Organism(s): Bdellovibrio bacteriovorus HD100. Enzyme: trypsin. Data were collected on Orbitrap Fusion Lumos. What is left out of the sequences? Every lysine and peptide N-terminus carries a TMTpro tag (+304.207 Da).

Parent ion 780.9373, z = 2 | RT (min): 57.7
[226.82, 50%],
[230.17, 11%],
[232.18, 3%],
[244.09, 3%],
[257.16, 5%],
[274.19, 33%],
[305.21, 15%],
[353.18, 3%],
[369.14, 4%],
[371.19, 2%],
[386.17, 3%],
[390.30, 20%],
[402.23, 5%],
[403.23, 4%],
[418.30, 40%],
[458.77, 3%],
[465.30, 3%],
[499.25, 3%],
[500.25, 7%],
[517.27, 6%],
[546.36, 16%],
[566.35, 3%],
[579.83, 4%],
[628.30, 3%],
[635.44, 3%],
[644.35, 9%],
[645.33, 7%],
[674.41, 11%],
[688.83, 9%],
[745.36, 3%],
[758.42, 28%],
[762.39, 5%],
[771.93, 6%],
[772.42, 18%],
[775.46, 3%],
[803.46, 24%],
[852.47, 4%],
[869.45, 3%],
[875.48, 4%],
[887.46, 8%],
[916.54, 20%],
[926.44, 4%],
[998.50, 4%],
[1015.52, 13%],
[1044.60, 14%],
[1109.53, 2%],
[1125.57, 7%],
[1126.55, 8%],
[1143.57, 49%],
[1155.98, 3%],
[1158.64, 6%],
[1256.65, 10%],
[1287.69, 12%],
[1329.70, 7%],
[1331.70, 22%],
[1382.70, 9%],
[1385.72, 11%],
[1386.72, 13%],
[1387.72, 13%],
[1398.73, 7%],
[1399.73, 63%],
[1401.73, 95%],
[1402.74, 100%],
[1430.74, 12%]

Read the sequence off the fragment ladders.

The uncharged mass of the precursor at m/z 780.9373 (2+) is 1559.860 Da.

y fragments, read from the C-terminus, starting with one water and one proton (19.018):
y2 274.19: +255.17 = possibly R + V
y3 403.23: +129.04 = E
y4 517.27: +114.04 = N
y5 645.33: +128.06 = Q
y6 758.42: +113.09 = L/I
y7 887.46: +129.04 = E
y8 1015.52: +128.06 = Q
y9 1143.57: +128.05 = Q
End of the y ladder to MH+: 417.30 = L/I with the terminal +304.21

Reading the b ions from the N-terminus, with a proton (1.007) as the start:
b1 418.30: +417.29 = L/I with the terminal +304.21
b2 546.36: +128.06 = Q
b3 674.41: +128.05 = Q
b4 803.46: +129.05 = E
b5 916.54: +113.08 = L/I
b6 1044.60: +128.06 = Q
b7 1158.64: +114.04 = N
b8 1287.69: +129.05 = E
From the last b ion to the whole peptide (MH+, less water): 255.17 = possibly R + V

These singly charged ions give only part of the sequence: LQQELQNE[255.17]. I and L are not distinguished.

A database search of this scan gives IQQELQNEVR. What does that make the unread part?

The gap of 255.17 is VR, calculated 255.170.
The peptide's calculated mass is 1559.859 Da.

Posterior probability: 99%
Interpreted peaks: 244.09 is int NE | 257.16 is y2-17 | 274.19 is y2 | 305.21 is tag ion | 371.19 is y6-17^2+ | 386.17 is int QQE | 390.30 is a1 | 403.23 is y3 | 418.30 is b1 | 499.25 is y8-18^2+ | 500.25 is y4-17 | 517.27 is y4 | 546.36 is b2 | 628.30 is y5-17 | 645.33 is y5 | 674.41 is b3 | 758.42 is y6 | 771.93 is parent-18^2+ | 772.42 is parent-17^2+ | 775.46 is a4 | 803.46 is b4 | 869.45 is y7-18 | 887.46 is y7 | 916.54 is b5 | 998.50 is y8-17 | 1015.52 is y8 | 1044.60 is b6 | 1125.57 is y9-18 | 1126.55 is y9-17 | 1143.57 is y9 | 1158.64 is b7 | 1287.69 is b8